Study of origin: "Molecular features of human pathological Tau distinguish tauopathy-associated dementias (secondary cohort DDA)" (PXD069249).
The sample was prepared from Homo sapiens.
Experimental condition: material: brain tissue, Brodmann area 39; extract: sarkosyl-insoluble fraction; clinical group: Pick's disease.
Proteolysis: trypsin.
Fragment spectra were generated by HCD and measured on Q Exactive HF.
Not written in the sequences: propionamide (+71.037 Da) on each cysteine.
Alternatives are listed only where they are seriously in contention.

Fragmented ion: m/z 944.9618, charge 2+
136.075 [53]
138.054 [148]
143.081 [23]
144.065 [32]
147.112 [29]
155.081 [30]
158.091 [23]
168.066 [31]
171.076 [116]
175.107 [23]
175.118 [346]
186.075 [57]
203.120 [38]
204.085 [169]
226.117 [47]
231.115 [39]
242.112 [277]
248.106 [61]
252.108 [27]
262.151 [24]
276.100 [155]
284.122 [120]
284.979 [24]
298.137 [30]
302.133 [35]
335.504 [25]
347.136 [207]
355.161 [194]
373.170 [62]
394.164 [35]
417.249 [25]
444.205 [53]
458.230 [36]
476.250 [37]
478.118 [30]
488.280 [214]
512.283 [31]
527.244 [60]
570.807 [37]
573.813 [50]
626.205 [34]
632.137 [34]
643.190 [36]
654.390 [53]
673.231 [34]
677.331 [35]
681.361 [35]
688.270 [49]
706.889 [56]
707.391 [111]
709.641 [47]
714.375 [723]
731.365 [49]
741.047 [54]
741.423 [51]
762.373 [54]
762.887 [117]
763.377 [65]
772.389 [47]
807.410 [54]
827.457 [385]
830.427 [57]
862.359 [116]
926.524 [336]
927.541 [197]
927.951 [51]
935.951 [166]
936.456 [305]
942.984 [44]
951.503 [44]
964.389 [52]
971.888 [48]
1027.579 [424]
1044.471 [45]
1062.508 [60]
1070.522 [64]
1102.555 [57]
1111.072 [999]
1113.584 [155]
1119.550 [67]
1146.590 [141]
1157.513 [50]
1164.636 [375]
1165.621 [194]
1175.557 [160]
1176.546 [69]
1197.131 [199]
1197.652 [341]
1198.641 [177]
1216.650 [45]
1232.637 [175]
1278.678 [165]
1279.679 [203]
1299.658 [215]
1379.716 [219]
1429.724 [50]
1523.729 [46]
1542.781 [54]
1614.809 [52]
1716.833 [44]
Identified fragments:
| m/z | ion |
|---|---|
| 136.075 | imm(Y) |
| 158.091 | y1-17 |
| 175.118 | y1 |
| 248.106 | a2 |
| 252.108 | int NH |
| 276.100 | b2 |
| 298.137 | int PEA |
| 347.136 | b3 |
| 417.249 | y3 |
| 488.280 | y4 |
| 573.813 | y10-18(2+) |
| 681.361 | y12-18(2+) |
| 714.375 | y6 |
| 762.887 | y13-18(2+) |
| 763.377 | y13-17(2+) |
| 807.410 | y14(2+) |
| 827.457 | y7 |
| 862.359 | b7 |
| 926.524 | y8 |
| 935.951 | parent-18(2+) |
| 936.456 | parent-17(2+) |
| 1027.579 | y9 |
| 1164.636 | y10 |
| 1175.557 | b10 |
| 1278.678 | y11 |
| 1279.679 | y11 13C |
| 1379.716 | y12 |
| 1542.781 | y13 |
Proposed sequence: TCAYTNHTVLPEALER
Estimated confidence: 99%
Modified residues: only the fixed ones
Molecular formula: C81H129N23O27S
Calculated mass: 1887.9149 Da
Error: -3.1 ppm
Bond coverage: 12 of 15
Observed mass: 1887.909 Da
Residues whose order the peaks leave open: T1-C2, P11-E12, L14-E15